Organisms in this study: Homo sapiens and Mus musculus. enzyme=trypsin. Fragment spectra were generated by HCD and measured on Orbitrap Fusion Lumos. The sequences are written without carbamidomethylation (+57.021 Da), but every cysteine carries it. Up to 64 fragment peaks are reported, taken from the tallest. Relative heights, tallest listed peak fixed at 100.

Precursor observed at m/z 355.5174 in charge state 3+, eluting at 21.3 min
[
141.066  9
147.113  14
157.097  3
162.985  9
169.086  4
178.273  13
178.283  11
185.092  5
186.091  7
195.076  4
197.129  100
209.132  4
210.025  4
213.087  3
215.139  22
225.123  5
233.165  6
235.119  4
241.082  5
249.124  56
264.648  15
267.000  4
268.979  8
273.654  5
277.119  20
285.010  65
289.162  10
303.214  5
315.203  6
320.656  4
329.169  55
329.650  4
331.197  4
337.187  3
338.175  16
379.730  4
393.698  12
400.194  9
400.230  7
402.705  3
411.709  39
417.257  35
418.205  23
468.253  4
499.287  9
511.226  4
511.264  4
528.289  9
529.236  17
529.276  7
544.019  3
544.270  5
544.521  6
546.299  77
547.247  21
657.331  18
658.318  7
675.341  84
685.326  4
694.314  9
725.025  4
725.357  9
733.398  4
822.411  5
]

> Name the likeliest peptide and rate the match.
ELFEENRK
Probability: 99%
Other possibilities: n/a

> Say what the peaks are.
147.113 → y1
209.132 → y3^2
215.139 → a2
225.123 → b2-H2O
249.124 → int. FE-CO
264.648 → y4-H2O^2
273.654 → y4^2
277.119 → int. FE
303.214 → y2
329.169 → y5-H2O^2
338.175 → y5^2
400.194 → int. ENR
400.230 → y3-NH3
402.705 → y6-H2O^2
411.709 → y6^2
417.257 → y3
468.253 → y7^2
528.289 → y4-H2O
529.236 → int. EENR
529.276 → y4-NH3
546.299 → y4
657.331 → y5-H2O
658.318 → y5-NH3
675.341 → y5
822.411 → y6